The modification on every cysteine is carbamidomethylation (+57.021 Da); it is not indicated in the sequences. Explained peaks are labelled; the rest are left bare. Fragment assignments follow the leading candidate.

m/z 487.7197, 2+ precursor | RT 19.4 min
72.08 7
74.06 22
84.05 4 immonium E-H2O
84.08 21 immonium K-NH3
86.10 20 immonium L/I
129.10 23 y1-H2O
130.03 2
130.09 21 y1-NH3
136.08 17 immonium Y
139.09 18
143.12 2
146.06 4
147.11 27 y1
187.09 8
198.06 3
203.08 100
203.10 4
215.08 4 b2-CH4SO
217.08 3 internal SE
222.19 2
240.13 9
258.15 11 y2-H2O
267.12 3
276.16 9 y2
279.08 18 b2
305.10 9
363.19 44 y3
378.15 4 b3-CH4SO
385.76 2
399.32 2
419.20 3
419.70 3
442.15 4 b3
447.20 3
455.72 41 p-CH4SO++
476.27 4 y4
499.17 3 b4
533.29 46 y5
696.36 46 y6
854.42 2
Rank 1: M(ox)MYGISEK [favoured, 70%]; alternatively MM(ox)YGISEK [outside chance, 25%]
Same sequence; the site is what is uncertain.
Protein: Small ribosomal subunit protein uS4 (rpsD, P56011)
Residues: 65-72

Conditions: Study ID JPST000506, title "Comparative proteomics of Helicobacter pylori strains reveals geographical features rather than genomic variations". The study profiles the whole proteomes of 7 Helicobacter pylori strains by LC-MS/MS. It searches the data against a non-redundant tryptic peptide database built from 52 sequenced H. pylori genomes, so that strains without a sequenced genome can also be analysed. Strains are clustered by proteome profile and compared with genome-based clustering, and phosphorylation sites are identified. Experimental condition: organism: Helicobacter pylori. Digested with trypsin.